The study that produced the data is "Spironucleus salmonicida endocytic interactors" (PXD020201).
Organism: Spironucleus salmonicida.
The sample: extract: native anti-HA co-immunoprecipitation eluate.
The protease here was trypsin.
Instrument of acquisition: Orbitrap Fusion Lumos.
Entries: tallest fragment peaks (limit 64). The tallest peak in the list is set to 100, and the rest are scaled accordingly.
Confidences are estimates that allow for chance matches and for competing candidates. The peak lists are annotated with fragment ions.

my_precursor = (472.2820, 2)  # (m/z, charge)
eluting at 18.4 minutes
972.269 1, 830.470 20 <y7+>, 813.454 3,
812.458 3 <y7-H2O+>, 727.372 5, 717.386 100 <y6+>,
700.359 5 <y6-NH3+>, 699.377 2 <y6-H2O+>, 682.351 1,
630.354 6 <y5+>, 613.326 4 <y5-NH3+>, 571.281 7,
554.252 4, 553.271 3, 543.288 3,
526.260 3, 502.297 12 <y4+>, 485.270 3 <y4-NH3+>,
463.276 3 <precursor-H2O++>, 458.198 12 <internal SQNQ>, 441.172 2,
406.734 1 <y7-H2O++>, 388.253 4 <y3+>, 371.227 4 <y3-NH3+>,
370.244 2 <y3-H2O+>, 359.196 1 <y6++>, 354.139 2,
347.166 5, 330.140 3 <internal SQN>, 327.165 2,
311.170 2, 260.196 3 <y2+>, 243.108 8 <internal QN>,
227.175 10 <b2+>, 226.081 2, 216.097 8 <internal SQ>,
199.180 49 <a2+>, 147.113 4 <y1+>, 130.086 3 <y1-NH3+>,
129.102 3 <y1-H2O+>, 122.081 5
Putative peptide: LLSQNQLK (0.80) / LLSQNQIK (0.15)
The I/L forms fit the peaks equally well.